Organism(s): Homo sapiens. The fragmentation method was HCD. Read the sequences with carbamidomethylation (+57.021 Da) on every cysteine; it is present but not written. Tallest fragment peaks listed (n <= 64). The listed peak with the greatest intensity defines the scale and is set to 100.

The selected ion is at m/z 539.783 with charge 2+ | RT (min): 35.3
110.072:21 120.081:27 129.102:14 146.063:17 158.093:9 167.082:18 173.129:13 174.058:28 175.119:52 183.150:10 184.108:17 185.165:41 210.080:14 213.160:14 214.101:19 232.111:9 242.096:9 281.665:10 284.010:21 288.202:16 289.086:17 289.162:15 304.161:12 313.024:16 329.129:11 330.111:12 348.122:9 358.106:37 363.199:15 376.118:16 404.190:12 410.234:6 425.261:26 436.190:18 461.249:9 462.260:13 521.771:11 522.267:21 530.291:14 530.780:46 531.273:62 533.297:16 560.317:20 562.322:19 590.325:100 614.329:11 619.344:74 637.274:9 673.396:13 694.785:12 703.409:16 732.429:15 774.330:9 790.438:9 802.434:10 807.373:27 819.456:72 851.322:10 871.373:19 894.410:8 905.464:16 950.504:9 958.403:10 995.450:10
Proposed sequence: QMSIGHHIR (99%)
Modifications: none; Source protein: Myeloid leukemia factor 2 (MLF2, Q15773); Protein positions: 150-158; Taxon: Homo sapiens
Assignments: 110.072 H immonium, 158.093 y1-NH3, 175.119 y1, 232.111 a2, 242.096 b2-H2O, 281.665 y4^2+, 288.202 y2, 329.129 b3-H2O, 330.111 b3-NH3, 410.234 y7^2+, 425.261 y3, 530.780 prec-H2O^2+, 531.273 prec-NH3^2+, 562.322 y4, 619.344 y5, 637.274 b6-NH3, 732.429 y6, 774.330 b7-NH3, 802.434 y7-NH3, 819.456 y7, 950.504 y8